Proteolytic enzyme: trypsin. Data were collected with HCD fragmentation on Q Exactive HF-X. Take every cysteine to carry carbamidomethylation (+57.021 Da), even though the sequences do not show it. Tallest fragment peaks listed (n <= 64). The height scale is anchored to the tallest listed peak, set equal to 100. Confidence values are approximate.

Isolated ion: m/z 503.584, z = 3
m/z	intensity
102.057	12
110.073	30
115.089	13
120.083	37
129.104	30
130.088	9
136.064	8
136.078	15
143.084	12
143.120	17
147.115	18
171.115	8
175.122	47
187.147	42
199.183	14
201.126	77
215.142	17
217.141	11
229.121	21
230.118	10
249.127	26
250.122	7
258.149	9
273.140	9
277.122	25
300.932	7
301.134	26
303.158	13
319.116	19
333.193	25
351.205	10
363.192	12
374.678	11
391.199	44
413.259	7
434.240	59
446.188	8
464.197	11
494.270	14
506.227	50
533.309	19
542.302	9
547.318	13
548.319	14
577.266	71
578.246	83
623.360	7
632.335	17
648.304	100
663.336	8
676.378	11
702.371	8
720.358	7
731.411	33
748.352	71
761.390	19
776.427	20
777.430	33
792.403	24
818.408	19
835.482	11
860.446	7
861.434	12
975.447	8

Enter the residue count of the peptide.
Its length is 13 residues.

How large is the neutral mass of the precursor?
By the relation M = (m/z − 1.00728) × 3, M is 1507.730 Da.

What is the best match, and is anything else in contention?
HYYNIGIAADTDR (prob. 99%)

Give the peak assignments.
imm H 110.073 | AA-CO internal 115.089 | imm Y 136.078 | AA internal 143.084 | IG-CO internal 143.120 | IG internal 171.115 | y1 175.122 | a2 273.140 | b2 301.134 | b6^2+ 374.678 | y3 391.199 | b3-H2O 446.188 | b3 464.197 | y4 506.227 | y5 577.266 | b4 578.246 | y6 648.304 | a6 720.358 | b6 748.352 | y7 761.390 | y8 818.408 | b7 861.434

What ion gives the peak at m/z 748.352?
m/z 748.352, ion b6, the first 6 residues (HYYNIG), charge 1+.

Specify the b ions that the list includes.
b2, b3, b4, b6 and b7.

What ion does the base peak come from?
Peak at m/z 648.304, assigned y6: the last 6 residues (AADTDR), charge 1+.